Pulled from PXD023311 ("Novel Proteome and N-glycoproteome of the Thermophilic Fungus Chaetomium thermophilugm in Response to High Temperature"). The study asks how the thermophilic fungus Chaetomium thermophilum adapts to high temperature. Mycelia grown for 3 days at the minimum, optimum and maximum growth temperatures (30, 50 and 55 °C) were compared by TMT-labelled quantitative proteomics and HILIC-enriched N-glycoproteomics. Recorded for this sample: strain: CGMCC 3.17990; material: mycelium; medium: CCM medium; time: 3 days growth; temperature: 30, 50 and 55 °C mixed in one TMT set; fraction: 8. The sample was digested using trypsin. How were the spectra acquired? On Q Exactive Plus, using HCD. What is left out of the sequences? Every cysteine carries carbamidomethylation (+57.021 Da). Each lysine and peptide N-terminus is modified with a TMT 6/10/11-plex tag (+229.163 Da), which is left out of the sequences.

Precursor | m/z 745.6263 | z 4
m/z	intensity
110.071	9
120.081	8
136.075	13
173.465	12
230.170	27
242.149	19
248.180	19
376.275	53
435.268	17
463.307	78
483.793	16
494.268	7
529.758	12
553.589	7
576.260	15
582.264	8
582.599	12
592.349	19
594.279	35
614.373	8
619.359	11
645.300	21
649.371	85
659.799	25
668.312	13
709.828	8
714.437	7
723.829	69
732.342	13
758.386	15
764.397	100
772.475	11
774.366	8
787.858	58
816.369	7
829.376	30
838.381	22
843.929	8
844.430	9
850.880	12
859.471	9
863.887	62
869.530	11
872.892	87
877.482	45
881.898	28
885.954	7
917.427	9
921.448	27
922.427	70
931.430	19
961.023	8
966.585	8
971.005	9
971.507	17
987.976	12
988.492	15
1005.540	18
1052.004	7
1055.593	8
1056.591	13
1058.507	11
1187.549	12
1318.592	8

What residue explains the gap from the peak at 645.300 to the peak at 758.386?
A residue mass of 113.084, that of leucine or isoleucine (L/I), matches the observed gap of 113.086.

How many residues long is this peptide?
The peptide has 22 residues.

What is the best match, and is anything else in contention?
{"EGNDLYHEMQQTSVIQLDGESK": "99%"}

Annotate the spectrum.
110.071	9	H immonium
120.081	8	unassigned
136.075	13	Y immonium
173.465	12	unassigned
230.170	27	tag ion
242.149	19	internal IQ
248.180	19	unassigned
376.275	53	y1
435.268	17	unassigned
463.307	78	y2
483.793	16	unassigned
494.268	7	y7-H2O++
529.758	12	b7++
553.589	7	unassigned
576.260	15	unassigned
582.264	8	unassigned
582.599	12	unassigned
592.349	19	y3
594.279	35	b8++
614.373	8	unassigned
619.359	11	unassigned
645.300	21	b4
649.371	85	y4
659.799	25	b9++
668.312	13	unassigned
709.828	8	unassigned
714.437	7	unassigned
723.829	69	b10++
732.342	13	unassigned
758.386	15	b5
764.397	100	y5
772.475	11	unassigned
774.366	8	unassigned
787.858	58	b11++
816.369	7	unassigned
829.376	30	b12-H2O++
838.381	22	b12++
843.929	8	unassigned
844.430	9	unassigned
850.880	12	unassigned
859.471	9	y6-H2O
863.887	62	unassigned
869.530	11	unassigned
872.892	87	b13-H2O++
877.482	45	y6
881.898	28	b13++
885.954	7	unassigned
917.427	9	unassigned
921.448	27	b6
922.427	70	b14-H2O++
931.430	19	b14++
961.023	8	unassigned
966.585	8	unassigned
971.005	9	unassigned
971.507	17	unassigned
987.976	12	b15++
988.492	15	unassigned
1005.540	18	y7
1052.004	7	b16++
1055.593	8	unassigned
1056.591	13	unassigned
1058.507	11	b7
1187.549	12	b8
1318.592	8	b9